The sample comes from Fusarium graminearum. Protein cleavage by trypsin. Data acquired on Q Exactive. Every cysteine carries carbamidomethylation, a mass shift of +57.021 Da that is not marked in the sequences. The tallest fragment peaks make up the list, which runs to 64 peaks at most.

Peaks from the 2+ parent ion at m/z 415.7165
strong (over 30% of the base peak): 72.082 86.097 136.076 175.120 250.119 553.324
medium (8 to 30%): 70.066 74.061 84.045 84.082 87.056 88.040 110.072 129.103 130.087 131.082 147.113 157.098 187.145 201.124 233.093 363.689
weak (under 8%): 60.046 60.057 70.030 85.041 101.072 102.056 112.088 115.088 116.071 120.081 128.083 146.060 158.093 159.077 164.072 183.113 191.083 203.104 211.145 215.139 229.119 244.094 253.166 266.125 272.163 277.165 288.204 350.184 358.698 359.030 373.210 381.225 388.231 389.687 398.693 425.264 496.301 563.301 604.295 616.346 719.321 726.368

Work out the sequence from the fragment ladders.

The precursor ion (m/z 415.7165, charge 2+) has a neutral mass of 829.418 Da.

y series, reading in from the C-terminus, initial value water plus a proton (19.018):
y1 175.120: +156.102 = R
y2 288.204: +113.084 = L/I
y3 425.264: +137.060 = H
y4 496.301: +71.037 = A
y5 553.324: +57.023 = G
Between the last y ion and the whole peptide (MH+): 277.10 = maybe N + Y; order not shown

From these steps alone: [gap 277.10]GAHLR. I and L are not distinguished.

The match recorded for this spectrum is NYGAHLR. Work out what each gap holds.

277.10 Da is NY, whose residues add up to 277.106.
Total: 829.419 Da calculated, 829.418 Da from the precursor.

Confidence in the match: 99%
What each peak is: 86.097 (imm L/I), 87.056 (a(1)), 110.072 (imm H), 112.088 (imm R-NH3), 136.076 (imm Y), 158.093 (y(1)-NH3), 175.120 (y(1)), 250.119 (a(2)), 266.125 (int(GAH)), 277.165 (y(5)++), 288.204 (y(2)), 350.184 (y(6)-NH3++), 358.698 (y(6)++), 425.264 (y(3)), 496.301 (y(4)), 553.324 (y(5))